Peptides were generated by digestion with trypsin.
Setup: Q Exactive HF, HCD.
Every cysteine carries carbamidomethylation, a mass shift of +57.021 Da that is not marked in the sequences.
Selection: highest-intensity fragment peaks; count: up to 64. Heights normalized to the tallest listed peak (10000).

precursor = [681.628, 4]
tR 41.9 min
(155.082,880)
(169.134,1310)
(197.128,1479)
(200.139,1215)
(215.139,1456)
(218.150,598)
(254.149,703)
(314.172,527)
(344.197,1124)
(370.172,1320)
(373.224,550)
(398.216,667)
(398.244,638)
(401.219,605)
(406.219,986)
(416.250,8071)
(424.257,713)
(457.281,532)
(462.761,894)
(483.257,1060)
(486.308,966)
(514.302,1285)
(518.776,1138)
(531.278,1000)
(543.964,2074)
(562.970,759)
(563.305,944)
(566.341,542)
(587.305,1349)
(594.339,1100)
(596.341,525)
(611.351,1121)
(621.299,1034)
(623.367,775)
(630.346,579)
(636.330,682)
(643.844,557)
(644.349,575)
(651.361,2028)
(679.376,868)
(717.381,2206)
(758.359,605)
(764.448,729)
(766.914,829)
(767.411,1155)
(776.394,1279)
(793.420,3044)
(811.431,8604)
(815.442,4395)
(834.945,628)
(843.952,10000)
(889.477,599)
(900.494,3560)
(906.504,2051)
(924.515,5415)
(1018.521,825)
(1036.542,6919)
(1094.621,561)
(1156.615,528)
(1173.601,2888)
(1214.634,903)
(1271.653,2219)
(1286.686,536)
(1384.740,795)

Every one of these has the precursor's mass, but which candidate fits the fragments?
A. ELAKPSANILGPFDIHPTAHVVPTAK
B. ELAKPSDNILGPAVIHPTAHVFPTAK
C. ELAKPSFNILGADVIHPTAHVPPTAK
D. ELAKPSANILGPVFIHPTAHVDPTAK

Choose D, ELAKPSANILGPVFIHPTAHVDPTAK.

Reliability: 99%
Assigned peaks: 218.150 is y2 +AK, 416.250 is y4 +PT, 531.278 is y5 +D, 630.346 is y6 +V, 767.411 is y7 +H, 1036.542 is y10 +PTA, 518.776 is y10++, 1173.601 is y11 +H, 587.305 is y11++, 1286.686 is y12 +I, 643.844 is y12++, 717.381 is y13++ +F, 766.914 is y14++ +V, 815.442 is y15++ +P, 543.964 is y15+++, 843.952 is y16++ +G, 562.970 is y16+++, 900.494 is y17++ +L, 314.172 is b3 +ELA, 811.431 is b8, 406.219 is b8++, 924.515 is b9 +I, 462.761 is b9++, 1094.621 is b11 +LG, 596.341 is b12++ +P, 200.139 is y2-H2O, 398.244 is y4-H2O, 834.945 is y16-H2O++, 424.257 is b4-H2O, 679.376 is b7-H2O, 793.420 is b8-H2O, 906.504 is b9-H2O, 215.139 is a2, 155.082 is internal GP, 169.134 is internal PV-CO, 197.128 is internal PV, 254.149 is internal GPV, 344.197 is internal PVF, 370.172 is internal PSAN, 398.216 is internal FIH, 401.219 is internal GPVF, 457.281 is internal PVFI, 483.257 is internal PSANI, 594.339 is internal PVFIH, 621.299 is internal PTAHVD, 563.305 is y16+++ M+1, 644.349 is y12++ M+1